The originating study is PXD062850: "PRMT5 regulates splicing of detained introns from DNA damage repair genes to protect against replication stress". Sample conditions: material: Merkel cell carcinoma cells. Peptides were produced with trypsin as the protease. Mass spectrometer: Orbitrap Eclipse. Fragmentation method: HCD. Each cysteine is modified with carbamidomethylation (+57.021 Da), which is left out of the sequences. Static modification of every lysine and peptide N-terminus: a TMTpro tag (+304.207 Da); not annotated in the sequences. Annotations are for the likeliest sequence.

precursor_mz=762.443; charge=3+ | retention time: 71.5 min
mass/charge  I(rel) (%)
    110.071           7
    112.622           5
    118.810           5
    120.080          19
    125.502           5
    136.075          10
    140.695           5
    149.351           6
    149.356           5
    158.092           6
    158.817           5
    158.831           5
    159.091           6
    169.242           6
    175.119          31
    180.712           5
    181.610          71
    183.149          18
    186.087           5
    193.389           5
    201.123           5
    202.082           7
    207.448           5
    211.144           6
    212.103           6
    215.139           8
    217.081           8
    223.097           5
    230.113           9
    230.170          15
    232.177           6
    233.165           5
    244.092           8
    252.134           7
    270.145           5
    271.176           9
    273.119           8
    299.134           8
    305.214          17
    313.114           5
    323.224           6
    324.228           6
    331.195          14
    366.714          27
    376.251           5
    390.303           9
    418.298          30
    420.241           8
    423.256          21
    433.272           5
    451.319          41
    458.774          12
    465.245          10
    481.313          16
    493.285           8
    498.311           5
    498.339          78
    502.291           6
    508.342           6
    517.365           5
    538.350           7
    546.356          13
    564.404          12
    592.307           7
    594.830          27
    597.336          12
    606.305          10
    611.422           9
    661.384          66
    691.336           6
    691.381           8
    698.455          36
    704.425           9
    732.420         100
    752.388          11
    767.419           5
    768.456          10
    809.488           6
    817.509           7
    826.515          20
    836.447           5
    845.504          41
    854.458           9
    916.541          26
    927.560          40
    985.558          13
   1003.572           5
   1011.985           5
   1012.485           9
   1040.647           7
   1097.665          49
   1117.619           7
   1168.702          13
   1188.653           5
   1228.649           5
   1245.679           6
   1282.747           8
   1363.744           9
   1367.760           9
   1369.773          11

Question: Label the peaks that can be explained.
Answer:
ion	m/z
y(1) +R	175.119
y(4) +PIL	498.339
y(5) +I	611.422
y(6) +S	698.455
y(7) +Q	826.515
y(8) +T	927.560
y(9) +L	1040.647
y(10) +G	1097.665
y(11) +A	1168.702
y(12) +N	1282.747
y(13) +S	1369.773
b(1) +L	418.298
b(2) +Q	546.356
b(3) +D	661.384
b(4) +A	732.420
b(5) +L	845.504
b(6) +A	916.541
b(7) +S	1003.572
b(8) +N	1117.619
b(9) +A	1188.653
b(10) +G	1245.679
y(1)-NH3	158.092
y(2)-NH3	271.176
y(4)-NH3	481.313
y(7)-NH3	809.488
b(7)-H2O	985.558
b(10)-NH3	1228.649
a(1)	390.303
a(4)	704.425
a(5)	817.509
int IP-CO	183.149
int NA	186.087
int SI	201.123
int SN	202.082
int IP	211.144
int TQ-H2O	212.103
int LT	215.139
int TQ	230.113
int QD	244.092
int ASN	273.119
int IPI	324.228
cleaved tag	305.214

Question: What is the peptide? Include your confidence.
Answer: LQDALASNAGLTQSIPILR, probability 0.99

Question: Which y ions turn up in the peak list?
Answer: y1, y4, y5, y6, y7, y8, y9, y10, y11, y12 and y13.

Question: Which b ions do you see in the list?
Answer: b1, b2, b3, b4, b5, b6, b7, b8, b9 and b10.

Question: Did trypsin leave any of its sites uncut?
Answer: No missed cleavages.

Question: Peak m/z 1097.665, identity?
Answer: The signal at m/z 1097.665 corresponds to y(10), namely the last 10 residues (GLTQSIPILR), charge 1+.